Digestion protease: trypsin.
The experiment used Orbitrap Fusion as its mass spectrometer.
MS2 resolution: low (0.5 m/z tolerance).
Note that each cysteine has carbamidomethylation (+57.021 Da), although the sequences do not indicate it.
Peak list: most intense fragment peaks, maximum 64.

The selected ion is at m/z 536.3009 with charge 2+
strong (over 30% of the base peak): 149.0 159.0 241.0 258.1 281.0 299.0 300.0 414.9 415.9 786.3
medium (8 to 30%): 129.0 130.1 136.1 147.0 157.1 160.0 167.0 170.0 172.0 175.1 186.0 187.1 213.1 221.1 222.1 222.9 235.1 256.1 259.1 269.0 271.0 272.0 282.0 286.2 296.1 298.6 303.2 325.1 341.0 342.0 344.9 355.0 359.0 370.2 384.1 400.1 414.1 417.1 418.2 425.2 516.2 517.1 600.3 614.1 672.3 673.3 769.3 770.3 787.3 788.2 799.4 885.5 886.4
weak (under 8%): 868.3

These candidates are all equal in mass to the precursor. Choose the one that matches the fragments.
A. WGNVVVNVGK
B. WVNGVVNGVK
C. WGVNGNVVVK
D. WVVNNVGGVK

Answer: B

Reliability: 99%
Annotation: y1-H2O at 129.0 | y1 at 147.0 | a2 at 258.1 | b2 at 286.2 | y3 at 303.2 | b3 at 400.1 | y5 at 516.2 | y5 M+1 at 517.1 | y7 at 672.3 | b7 at 769.3 | y8 at 786.3 | y9-NH3 at 868.3 | y9 at 885.5